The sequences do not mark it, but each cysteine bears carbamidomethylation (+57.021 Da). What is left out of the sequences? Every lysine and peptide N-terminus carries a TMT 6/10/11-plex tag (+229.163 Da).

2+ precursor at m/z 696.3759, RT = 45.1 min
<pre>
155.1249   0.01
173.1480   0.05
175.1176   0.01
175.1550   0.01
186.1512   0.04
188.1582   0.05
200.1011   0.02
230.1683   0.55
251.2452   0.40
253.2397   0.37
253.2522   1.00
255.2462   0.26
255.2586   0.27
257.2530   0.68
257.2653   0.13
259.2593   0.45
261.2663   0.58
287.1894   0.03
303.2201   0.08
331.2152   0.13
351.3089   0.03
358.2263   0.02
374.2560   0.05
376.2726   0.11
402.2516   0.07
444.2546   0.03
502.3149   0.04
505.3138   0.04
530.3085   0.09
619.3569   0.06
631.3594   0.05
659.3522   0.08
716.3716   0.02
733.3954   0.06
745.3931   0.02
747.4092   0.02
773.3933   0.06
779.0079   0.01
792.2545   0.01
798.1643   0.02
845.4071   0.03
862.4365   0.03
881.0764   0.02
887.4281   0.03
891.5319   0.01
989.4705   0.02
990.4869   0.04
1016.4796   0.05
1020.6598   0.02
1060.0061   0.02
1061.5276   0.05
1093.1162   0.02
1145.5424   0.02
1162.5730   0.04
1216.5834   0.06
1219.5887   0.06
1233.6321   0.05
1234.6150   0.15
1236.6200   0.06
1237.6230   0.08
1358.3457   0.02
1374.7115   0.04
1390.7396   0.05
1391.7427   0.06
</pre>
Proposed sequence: TAQENNEK
Confidence in the match: secure
Formula: C52[13C]8H100N14[15N]2O21 | Mass error: -6.1 ppm | Stretches of unproven order: none
What each peak is:
230.1683,whole tag
303.2201,a1
331.2152,b1
374.2560,a2
376.2726,y1
402.2516,b2
502.3149,a3
505.3138,y2
530.3085,b3
619.3569,y3
631.3594,a4
659.3522,b4
716.3716,y4-NH3
733.3954,y4
745.3931,a5
773.3933,b5
845.4071,y5-NH3
862.4365,y5
887.4281,b6
990.4869,y6
1016.4796,b7
1061.5276,y7
1391.7427,parent

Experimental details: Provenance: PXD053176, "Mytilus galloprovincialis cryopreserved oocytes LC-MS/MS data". Sample from Mytilus galloprovincialis. Sample conditions: material: oocytes; multiplexed conditions: seawater control, DMSO 1.5 M, ethylene glycol 1.5 M, each cryoprotectant with flash freezing or monitored slow freezing; fraction: 1. Proteolysis: trypsin. The instrument in this experiment was LTQ Orbitrap Elite.